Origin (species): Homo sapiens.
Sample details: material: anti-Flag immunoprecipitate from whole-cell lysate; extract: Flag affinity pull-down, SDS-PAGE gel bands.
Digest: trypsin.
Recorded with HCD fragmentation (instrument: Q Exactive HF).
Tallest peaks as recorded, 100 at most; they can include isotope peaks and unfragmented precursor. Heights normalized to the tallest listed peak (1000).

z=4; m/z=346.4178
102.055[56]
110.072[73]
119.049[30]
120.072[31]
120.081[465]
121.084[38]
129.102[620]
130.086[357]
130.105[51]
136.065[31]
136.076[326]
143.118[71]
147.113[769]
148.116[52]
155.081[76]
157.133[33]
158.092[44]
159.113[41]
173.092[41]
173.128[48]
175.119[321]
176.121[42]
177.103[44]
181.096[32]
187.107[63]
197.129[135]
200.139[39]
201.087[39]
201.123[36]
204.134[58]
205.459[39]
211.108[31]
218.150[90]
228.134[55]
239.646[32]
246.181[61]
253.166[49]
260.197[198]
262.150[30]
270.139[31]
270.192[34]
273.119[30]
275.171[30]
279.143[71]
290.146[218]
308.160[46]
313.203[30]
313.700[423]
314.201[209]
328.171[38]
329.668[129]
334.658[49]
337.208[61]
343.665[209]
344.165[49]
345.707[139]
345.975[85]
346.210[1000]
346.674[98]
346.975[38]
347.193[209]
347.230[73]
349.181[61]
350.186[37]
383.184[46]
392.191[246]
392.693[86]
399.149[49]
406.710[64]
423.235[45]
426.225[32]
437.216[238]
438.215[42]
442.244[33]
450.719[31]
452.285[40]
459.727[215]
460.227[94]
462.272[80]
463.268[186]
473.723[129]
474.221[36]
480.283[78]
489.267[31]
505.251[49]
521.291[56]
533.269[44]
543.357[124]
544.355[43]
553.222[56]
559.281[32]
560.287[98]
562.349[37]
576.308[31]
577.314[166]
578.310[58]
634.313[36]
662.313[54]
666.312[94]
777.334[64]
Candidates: {"ERDREPYFDR": "high, 99%"}
PTMs: none; Calculated mass: 1381.6375 Da; Mass error: +3.3 ppm; Matched intensity: 25%; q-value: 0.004; Order not shown by the fragments: E1-R4
Fragment assignments:
| m/z | ion |
|---|---|
| 175.119 | y_1 |
| 290.146 | y_2 |
| 437.216 | y_3 |
| 279.143 | b_4^2 |
| 343.665 | b_5^2 |
| 392.191 | b_6^2 |
| 473.723 | b_7^2 |
| 158.092 | y_1-NH3 |
| 273.119 | y_2-NH3 |
| 270.139 | b_4-H2O^2 |
| 334.658 | b_5-H2O^2 |
| 383.184 | b_6-H2O^2 |
| 102.055 | a_1 |
| 120.081 | imm(F) |
| 136.076 | imm(Y) |
| 121.084 | imm(F) iso1 |
| 176.121 | y_1 iso1 |
| 344.165 | b_5^2 iso1 |
| 392.693 | b_6^2 iso1 |
| 474.221 | b_7^2 iso1 |